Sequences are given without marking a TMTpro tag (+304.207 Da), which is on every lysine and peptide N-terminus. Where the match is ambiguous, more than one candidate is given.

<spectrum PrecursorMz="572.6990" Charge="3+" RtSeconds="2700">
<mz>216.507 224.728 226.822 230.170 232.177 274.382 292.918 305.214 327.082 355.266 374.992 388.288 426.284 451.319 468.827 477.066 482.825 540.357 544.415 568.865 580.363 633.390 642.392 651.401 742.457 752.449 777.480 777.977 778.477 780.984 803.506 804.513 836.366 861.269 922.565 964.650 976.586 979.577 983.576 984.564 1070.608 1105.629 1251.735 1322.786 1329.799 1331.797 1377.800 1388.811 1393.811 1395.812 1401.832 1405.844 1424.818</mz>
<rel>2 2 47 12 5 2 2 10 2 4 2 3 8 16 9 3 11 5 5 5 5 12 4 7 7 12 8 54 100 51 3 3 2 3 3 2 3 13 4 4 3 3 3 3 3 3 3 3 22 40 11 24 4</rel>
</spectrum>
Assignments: y1 +K (451.319); y2 +E (580.363); y3 +A (651.401); y4 +T (752.449); y7 +GGI (979.577); b3 2+ +KGG (426.284); b4 +I (964.650); b4 2+ (482.825); b6 2+ +TA (568.865); b7 2+ +E (633.390); whole tag (305.214)
Candidate sequences: {"KGGITAEK": 0.99}
Modified residues: only the fixed ones; Chemical formula: C58[13C]21H137N13[15N]6O21; Matched intensity: 18%; Cleavages seen: 6 of 7; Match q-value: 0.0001; Protein's organism: Bdellovibrio bacteriovorus; Precursor neutral mass: 1715.075 Da; Order taken from the database: none

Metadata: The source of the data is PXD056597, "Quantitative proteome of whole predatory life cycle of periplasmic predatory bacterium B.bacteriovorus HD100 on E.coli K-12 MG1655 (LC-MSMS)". Origin (species): Bdellovibrio bacteriovorus HD100. Sample details: strain: HD100 and K-12 MG1655; material: cell pellet; genotype: wild type; medium: Ca/HEPES buffer. Proteolysis: trypsin. Analysis was carried out on Orbitrap Fusion Lumos.